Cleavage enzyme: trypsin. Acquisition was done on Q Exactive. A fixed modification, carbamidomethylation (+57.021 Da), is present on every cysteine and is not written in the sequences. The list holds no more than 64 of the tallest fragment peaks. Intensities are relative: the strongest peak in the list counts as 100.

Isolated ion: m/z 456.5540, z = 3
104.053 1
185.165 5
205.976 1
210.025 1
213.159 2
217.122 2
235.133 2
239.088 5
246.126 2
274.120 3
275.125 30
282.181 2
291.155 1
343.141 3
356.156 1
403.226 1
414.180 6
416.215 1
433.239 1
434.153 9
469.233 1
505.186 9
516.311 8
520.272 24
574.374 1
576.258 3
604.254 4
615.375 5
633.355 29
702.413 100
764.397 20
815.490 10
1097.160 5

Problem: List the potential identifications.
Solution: CLCAVMLSNTAK
Conf.: very strong

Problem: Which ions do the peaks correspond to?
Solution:
  433.239 y4+
  217.122 y4++
  520.272 y5+
  633.355 y6+
  764.397 y7+
  274.120 b2+
  434.153 b3+
  505.186 b4+
  604.254 b5+
  416.215 y4-NH3+
  246.126 a2+
  576.258 a5+
  104.053 immonium M

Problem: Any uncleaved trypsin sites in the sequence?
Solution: None were missed.

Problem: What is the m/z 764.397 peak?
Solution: The peak at m/z 764.397 belongs to y7+, i.e. the last 7 residues (MLSNTAK), charge 1+.

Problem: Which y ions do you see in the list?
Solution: y4, y5, y6 and y7.

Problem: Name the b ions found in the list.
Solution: b2, b3, b4 and b5.